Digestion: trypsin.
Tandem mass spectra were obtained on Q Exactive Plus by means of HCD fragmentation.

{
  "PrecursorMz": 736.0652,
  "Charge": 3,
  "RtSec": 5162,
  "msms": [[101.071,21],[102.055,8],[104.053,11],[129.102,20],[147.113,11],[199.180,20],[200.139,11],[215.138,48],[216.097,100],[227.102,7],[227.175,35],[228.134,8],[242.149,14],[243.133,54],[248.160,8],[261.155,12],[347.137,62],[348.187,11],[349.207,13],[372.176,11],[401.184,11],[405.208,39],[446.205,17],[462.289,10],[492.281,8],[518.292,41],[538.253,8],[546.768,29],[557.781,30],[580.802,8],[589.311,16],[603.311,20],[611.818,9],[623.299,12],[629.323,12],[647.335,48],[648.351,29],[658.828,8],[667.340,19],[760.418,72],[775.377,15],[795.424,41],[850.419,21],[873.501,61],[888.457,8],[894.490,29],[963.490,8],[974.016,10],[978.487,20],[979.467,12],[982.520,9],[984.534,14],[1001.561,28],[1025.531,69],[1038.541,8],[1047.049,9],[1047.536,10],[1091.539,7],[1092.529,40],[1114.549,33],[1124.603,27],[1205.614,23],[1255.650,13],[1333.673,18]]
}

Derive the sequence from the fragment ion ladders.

The precursor ion (m/z 736.0652, charge 3+) has a neutral mass of 2205.174 Da.

Reading the y ions from the C-terminus, with water plus a proton (19.018) as the start:
y1 147.113: +128.095 = K
y2 261.155: +114.042 = N
y3 348.187: +87.032 = S
y4 405.208: +57.021 = G
y5 518.292: +113.084 = L/I
y6 647.335: +129.043 = E
y7 760.418: +113.083 = L/I
y8 873.501: +113.083 = L/I
y9 1001.561: +128.060 = Q
Last y -> MH+ (whole peptide): 1204.62 = a gap (residues unknown)

b fragments, read from the N-terminus, starting with one proton (1.007):
b2 243.133: +242.126 = a gap that fits E + L/I, or K + N (order open)
b3 372.176: +129.043 = E
b? 978.487: +606.311 = a gap (residues unknown)
b? 1092.529: +114.042 = N
b? 1205.614: +113.085 = L/I
b? 1333.673: +128.059 = Q

The steps fix {242.126}E{606.311}NLQLLELGSNK, where a mass stands for residues that they leave open. Leu and Ile weigh the same, so both are written L.

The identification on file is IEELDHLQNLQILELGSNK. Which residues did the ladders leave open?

242.126 Da is IE, whose residues add up to 242.127.
606.311 Da is LDHLQ, whose residues add up to 606.313.
The whole peptide comes to 2205.164 Da, against 2205.174 measured.

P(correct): 99%
Explained peaks: 101.071 [Q immonium]; 102.055 [E immonium]; 129.102 [y1-H2O]; 147.113 [y1]; 199.180 [int IL-CO]; 200.139 [int NL-CO]; 215.138 [a2]; 227.175 [int IL]; 228.134 [int NL]; 242.149 [int LQ]; 243.133 [b2]; 261.155 [y2]; 348.187 [y3]; 372.176 [b3]; 405.208 [y4]; 492.281 [y9-H2O^2]; 518.292 [y5]; 538.253 [b9-NH3^2]; 546.768 [b9^2]; 603.311 [b10^2]; 629.323 [y6-H2O]; 647.335 [y6]; 658.828 [b11-NH3^2]; 667.340 [b11^2]; 760.418 [y7]; 873.501 [y8]; 974.016 [y17-NH3^2]; 978.487 [b8]; 982.520 [y17^2]; 984.534 [y9-NH3]; 1001.561 [y9]; 1038.541 [y18-NH3^2]; 1047.049 [y18^2]; 1092.529 [b9]; 1205.614 [b10]; 1333.673 [b11]
Probable second peptide in the scan: TNMVMVFGEITTK (2+), giving 216.097 [b2]; 248.160 [y2]; 347.137 [b3]; 349.207 [y3]; 446.205 [b4]; 462.289 [y4]; 648.351 [y6]; 795.424 [y7]; 894.490 [y8]; 1025.531 [y9]; 1124.603 [y10]